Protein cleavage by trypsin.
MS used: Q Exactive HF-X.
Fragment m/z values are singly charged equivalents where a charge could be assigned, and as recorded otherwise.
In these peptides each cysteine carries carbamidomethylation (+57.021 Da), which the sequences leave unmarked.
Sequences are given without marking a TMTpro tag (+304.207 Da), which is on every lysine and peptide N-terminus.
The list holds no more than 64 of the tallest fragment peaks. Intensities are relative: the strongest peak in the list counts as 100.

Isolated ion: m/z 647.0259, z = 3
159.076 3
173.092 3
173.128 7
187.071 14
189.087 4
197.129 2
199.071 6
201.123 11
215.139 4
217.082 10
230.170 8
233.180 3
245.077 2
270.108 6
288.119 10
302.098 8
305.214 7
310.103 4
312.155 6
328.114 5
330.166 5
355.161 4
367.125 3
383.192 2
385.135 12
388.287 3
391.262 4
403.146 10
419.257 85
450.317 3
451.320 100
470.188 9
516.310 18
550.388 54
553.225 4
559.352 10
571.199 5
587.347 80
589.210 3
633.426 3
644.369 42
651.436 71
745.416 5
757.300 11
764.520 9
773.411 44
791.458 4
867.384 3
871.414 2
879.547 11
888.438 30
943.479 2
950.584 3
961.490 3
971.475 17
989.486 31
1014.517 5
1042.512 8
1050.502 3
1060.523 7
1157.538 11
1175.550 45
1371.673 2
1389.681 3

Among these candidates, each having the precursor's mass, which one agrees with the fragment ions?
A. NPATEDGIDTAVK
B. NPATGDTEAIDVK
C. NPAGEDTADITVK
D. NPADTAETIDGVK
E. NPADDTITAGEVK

The answer is NPAGEDTADITVK, option C.

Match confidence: firm, 99%
Fragment assignments:
  159.076 int. GE-28
  173.092 int. TA
  173.128 int. TV-28
  187.071 int. GE
  189.087 int. DT-28
  197.129 int. IT-18
  199.071 int. DT-18
  201.123 int. TV
  215.139 int. IT
  217.082 int. DT
  245.077 int. ED
  270.108 int. DTA-18
  288.119 int. DTA
  302.098 int. GED
  305.214 cleaved tag
  312.155 int. DIT-18
  330.166 int. DIT
  355.161 int. PAGE
  391.262 a1
  403.146 int. GEDT
  419.257 b1
  451.320 y1
  470.188 int. PAGED
  516.310 b2
  550.388 y2
  559.352 a3
  587.347 b3
  633.426 y3-18
  644.369 b4
  651.436 y3
  745.416 a5
  764.520 y4
  773.411 b5
  871.414 b6-17
  879.547 y5
  888.438 b6
  950.584 y6
  961.490 a7
  971.475 b7-18
  989.486 b7
  1042.512 b8-18
  1060.523 b8
  1157.538 b9-18
  1175.550 b9
  1371.673 b11-18
  1389.681 b11